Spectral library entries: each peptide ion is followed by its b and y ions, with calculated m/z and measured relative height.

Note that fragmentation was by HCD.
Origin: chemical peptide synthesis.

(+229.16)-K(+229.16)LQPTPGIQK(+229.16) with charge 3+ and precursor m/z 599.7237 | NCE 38
294.2177	7	b1++
309.2128	1	y3++
350.7597	20	b2++
376.2757	32	y1
386.2499	32	y5++
414.7890	100	b3++
436.7738	3	y6++
463.3154	10	b4++
485.3002	3	y7++
504.3343	29	y2
513.8392	66	b5++
549.3295	2	y8++
587.4281	9	b1
590.8763	12	b7++
617.4184	7	y3
647.4184	5	b8++
674.4398	19	y4
700.5121	7	b2
711.4477	3	b9++
771.4926	75	y5
828.5707	20	b3
872.5403	6	y6
969.5930	19	y7
1026.6711	10	b5
1210.7357	1	y9

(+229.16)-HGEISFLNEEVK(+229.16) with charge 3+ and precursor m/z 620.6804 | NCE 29
333.6923	14	b4++
376.2757	100	y1
377.2083	22	b5++
450.7425	16	b6++
475.3441	78	y2
507.2845	11	b7++
553.2932	17	b3
564.3060	18	b8++
604.3867	50	y3
628.8273	40	b9++
666.3773	24	b4
693.3486	12	b10++
733.4293	29	y4
753.4092	31	b5
847.4723	41	y5
900.4777	43	b6
960.5563	3	y6
1013.5618	24	b7
1127.6046	5	b8

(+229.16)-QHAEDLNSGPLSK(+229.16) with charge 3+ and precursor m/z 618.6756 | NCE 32
248.1475	7	b2++
283.6660	8	b3++
337.2259	31	y4++
348.1873	15	b4++
358.2288	6	b1
365.7367	4	y5++
376.2757	28	y1
405.7008	100	b5++
462.2429	23	b6++
463.3078	80	y2
495.2877	14	b2
519.2643	30	b7++
562.7803	12	b8++
566.3248	9	b3
576.3918	27	y3
591.2911	9	b9++
639.8174	5	b10++
673.4446	57	y4
695.3674	9	b4
696.3595	3	b11++
730.4661	33	y5
810.3943	27	b5
817.4981	21	y6
923.4784	13	b6
931.5410	9	y7
1037.5214	10	b7
1044.6251	1	y8
1124.5533	4	b8
1181.5748	10	b9

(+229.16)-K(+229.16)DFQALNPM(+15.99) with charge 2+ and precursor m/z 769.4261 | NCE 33
166.0532	13	y1
263.1060	100	y2
377.1489	7	y3
489.2946	18	b4++
524.8132	37	b5++
581.3552	25	b6++
587.4281	4	b1
638.3767	54	b7++
686.9031	2	b8++
702.4550	7	b2
849.5234	2	b3
977.5820	6	b4
1048.6191	10	b5
1161.7032	7	b6
1275.7461	19	b7

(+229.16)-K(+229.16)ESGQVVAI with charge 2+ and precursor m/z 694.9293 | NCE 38
132.1019	2	y1
203.1390	5	y2
430.7657	5	b4++
494.7950	100	b5++
544.3292	94	b6++
587.4281	1	b1
593.8635	51	b7++
629.3820	18	b8++
860.5242	1	b4
988.5828	7	b5
1087.6511	4	b6

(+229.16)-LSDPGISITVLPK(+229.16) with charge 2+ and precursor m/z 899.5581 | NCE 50
343.2543	35	b1
376.2757	25	y1
430.2863	22	b2
473.3285	57	y2
545.3132	100	b3
586.4125	3	y3
642.3660	4	b4
699.3875	27	b5
812.4716	6	b6
899.5035	5	b7
1012.5876	1	b8

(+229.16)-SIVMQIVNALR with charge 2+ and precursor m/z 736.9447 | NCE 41
175.1190	84	y1
288.2030	10	y2
317.2022	74	b1
359.2401	8	y3
430.2863	91	b2
473.2831	9	y4
529.3547	84	b3
572.3515	13	y5
660.3952	52	b4
685.4355	10	y6
788.4538	100	b5
813.4941	14	y7
901.5378	38	b6
944.5346	31	y8
1000.6063	10	b7
1043.6030	33	y9
1114.6492	9	b8
1156.6871	22	y10
1185.6863	4	b9

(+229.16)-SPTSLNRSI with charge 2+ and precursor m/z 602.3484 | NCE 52
132.1019	12	y1
219.1339	10	y2
317.2022	100	b1
375.2350	9	y3
414.2550	3	b2
489.2780	13	y4
515.3027	38	b3
602.3347	63	b4
689.3940	7	y6
715.4188	6	b5
790.4418	6	y7
829.4617	6	b6
887.4945	10	y8